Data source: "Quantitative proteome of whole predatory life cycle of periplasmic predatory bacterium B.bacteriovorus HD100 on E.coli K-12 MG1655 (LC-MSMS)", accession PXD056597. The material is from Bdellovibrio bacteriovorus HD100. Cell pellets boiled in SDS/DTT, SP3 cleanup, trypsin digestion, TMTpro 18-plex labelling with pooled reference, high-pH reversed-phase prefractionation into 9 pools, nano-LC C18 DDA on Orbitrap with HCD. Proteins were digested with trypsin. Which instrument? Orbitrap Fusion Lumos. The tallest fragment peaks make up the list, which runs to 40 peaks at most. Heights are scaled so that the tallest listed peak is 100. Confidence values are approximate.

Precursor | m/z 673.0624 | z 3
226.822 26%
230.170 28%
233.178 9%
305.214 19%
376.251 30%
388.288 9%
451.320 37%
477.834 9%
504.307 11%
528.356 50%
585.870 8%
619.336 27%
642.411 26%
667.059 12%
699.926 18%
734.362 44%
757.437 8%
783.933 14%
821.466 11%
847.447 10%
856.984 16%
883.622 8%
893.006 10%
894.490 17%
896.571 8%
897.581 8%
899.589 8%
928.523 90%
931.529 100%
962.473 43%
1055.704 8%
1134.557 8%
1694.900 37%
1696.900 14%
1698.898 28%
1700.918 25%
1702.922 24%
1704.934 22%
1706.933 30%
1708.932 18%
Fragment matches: cleaved tag = 305.214 | b1 = 376.251 | y1 = 451.320 | y3 2+ = 477.834 | b2 = 504.307 | y4 2+ = 528.356 | y5 2+ = 585.870 | b3 = 619.336 | y6 2+ = 642.411 | precursor-H2O 3+ = 667.059 | y7 2+ = 699.926 | b4 = 734.362 | y8 2+ = 757.437 | b9 2+ = 783.933 | y9 2+ = 821.466 | b5 = 847.447 | y2 = 883.622 | b6 = 962.473 | y4 = 1055.704 | b8 = 1134.557
Hits:
1. (tmtpro)-AQDDLDTAK(tmtpro)K(tmtpro), high
Modifications: a TMTpro tag on the N-terminus, a TMTpro tag on K9 and a TMTpro tag on K10 | Elemental formula: C69[13C]21H152N16[15N]6O28 | Explained intensity: 43% | Backbone bonds with an ion: 9 of 9 | Source protein: HEPN domain-containing protein (Bd0786, Q6MPQ9) | Location: 12-21 | Protein's organism: Bdellovibrio bacteriovorus | Residues the ladder does not order: none